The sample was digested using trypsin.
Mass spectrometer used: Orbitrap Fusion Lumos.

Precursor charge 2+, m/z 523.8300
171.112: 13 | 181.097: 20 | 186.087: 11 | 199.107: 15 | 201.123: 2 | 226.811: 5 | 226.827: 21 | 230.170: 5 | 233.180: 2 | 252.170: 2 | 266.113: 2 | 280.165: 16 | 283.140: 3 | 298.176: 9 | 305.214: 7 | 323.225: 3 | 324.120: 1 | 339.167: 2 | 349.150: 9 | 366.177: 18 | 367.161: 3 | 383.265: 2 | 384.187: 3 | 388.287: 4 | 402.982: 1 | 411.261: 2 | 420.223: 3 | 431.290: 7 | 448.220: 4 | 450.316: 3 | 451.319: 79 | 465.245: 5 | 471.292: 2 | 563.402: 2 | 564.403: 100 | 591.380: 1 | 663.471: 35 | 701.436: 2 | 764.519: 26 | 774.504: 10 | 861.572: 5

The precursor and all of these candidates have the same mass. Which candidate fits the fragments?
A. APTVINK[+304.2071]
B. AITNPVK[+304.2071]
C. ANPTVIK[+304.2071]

ANPTVIK[+304.2071] (C).

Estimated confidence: 0.98
Assignments:
mz,ion
564.403,y2
451.319,y1
663.471,y3
764.519,y4
181.097,internal PT-H2O
366.177,b4-H2O
280.165,internal PTV-H2O
199.107,internal PT
171.112,internal PT-CO
186.087,b2
298.176,internal PTV
431.290,y5^2
305.214,tag ion
861.572,y5
465.245,b5-H2O
367.161,b4-NH3
384.187,b4
283.140,b3
201.123,internal TV
411.261,internal PTVI
266.113,b3-NH3